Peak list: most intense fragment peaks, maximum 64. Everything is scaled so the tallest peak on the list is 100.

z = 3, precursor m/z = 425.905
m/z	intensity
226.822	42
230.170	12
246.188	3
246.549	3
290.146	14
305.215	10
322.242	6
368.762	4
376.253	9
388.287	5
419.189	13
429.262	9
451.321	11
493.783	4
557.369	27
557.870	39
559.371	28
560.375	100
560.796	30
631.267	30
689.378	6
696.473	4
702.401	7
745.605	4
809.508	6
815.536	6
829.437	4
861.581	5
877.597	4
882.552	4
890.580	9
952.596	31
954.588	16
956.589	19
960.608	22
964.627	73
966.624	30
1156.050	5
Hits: {"(+304.21)-ALRPDEDR": "fairly confident, 90%"}
Modifications: a TMTpro tag on the N-terminus | Theoretical neutral mass: 1274.6904 Da | Matched intensity: 14% | Backbone bonds with an ion: 4 of 7 | Neutral mass: 1274.693 Da
Marked peaks: {"y5": 631.267, "y2": 290.146, "y3": 419.189, "tag ion": 305.215, "b1": 376.253, "b5(2+)": 429.262, "b6(2+)": 493.783}

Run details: Proteins were proteolysed with trypsin. Recorded on Orbitrap Fusion Lumos.